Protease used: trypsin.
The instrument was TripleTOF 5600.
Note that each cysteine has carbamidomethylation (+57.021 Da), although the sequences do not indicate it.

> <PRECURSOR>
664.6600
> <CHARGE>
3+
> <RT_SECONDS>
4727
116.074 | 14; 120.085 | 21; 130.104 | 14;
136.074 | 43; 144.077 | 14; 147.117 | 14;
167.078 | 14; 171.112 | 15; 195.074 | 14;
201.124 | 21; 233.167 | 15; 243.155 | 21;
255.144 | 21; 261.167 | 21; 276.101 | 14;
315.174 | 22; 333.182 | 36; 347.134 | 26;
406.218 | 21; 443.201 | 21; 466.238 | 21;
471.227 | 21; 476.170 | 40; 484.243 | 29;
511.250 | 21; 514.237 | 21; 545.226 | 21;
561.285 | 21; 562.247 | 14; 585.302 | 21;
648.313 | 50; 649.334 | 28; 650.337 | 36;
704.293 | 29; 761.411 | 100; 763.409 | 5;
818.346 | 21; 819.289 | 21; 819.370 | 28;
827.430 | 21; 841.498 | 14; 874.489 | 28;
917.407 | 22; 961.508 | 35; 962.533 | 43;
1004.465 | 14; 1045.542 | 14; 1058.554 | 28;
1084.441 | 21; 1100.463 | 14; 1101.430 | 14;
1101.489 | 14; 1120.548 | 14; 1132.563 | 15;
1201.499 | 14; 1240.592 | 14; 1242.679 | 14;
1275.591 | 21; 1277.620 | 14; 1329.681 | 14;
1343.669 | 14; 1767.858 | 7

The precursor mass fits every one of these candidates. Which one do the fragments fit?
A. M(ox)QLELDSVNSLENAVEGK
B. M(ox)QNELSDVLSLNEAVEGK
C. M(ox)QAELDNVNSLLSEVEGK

Candidate C, M(ox)QAELDNVNSLLSEVEGK. The b and y ions that match come to 2 for A, 2 for B and 11 for C.

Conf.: 99%
Explained peaks:
- 761.411: y7
- 648.313: y6
- 333.182: y3
- 961.508: y9
- 704.293: b6
- 874.489: y8
- 1058.554: y10-NH3
- 347.134: b3
- 917.407: b8
- 818.346: b7
- 561.285: y5
- 276.101: b2
- 1100.463: b10-H2O